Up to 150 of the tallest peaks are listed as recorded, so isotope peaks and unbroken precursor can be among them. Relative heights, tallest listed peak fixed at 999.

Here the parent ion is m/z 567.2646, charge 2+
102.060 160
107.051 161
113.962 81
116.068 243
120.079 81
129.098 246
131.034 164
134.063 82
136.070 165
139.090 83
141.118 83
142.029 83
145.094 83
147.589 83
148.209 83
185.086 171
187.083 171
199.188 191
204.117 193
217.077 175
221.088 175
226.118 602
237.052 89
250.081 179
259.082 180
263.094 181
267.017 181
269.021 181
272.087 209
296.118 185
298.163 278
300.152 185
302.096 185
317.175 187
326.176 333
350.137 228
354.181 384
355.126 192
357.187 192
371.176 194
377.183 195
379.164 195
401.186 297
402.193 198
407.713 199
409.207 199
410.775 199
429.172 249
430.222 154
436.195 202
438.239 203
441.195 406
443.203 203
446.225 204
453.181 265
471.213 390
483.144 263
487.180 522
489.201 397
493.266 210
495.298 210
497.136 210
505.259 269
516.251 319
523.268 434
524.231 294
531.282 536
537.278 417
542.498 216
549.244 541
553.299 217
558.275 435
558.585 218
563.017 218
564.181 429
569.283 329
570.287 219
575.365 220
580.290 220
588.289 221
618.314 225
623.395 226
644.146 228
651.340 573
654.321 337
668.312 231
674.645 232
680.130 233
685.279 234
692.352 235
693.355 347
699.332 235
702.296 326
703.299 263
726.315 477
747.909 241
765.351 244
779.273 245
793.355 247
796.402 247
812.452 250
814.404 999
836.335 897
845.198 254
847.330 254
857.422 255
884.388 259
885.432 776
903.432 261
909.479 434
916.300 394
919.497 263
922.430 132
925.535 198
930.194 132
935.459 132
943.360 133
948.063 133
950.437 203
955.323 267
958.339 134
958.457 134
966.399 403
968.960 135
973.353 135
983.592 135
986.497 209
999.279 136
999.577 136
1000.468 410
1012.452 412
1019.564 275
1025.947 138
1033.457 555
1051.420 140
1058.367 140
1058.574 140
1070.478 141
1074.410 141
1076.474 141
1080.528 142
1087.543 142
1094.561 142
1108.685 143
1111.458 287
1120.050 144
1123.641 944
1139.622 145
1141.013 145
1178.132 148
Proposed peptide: SPIPGAGAYADD
Assignment confidence: 90%
Also possible: none
PTMs: none; Theoretical neutral mass: 1132.5037 Da; Explained intensity: 12%; Bond coverage: 7 of 11; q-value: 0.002; From protein: N(4)-(beta-N-acetylglucosaminyl)-L-asparaginase (AGA, P20933); Measured neutral mass: 1132.515 Da; Residues whose order the peaks leave open: S1-P2, P4-G7
Fragment annotation: 185.086 is b2, 302.096 is y3-H2O, 580.290 is b7, 651.340 is b8, 796.402 is b9-H2O, 814.404 is b9, 836.335 is y9, 885.432 is b10, 1000.468 is b11

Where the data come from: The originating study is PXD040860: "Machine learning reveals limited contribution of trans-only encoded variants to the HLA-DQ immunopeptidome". Taxon: Homo sapiens. Sample conditions: run type: fraction series; strain: IHW09031; material: HLA-homozygous B lymphoblastoid cells; medium: RPMI with 15% fetal bovine serum and sodium pyruvate; extract: HLA-DQ-bound peptides (SPVL3 antibody affinity eluate); fraction: RP-HPLC fraction 18. The workflow contained no protease digestion step. The instrument was TripleTOF 5600.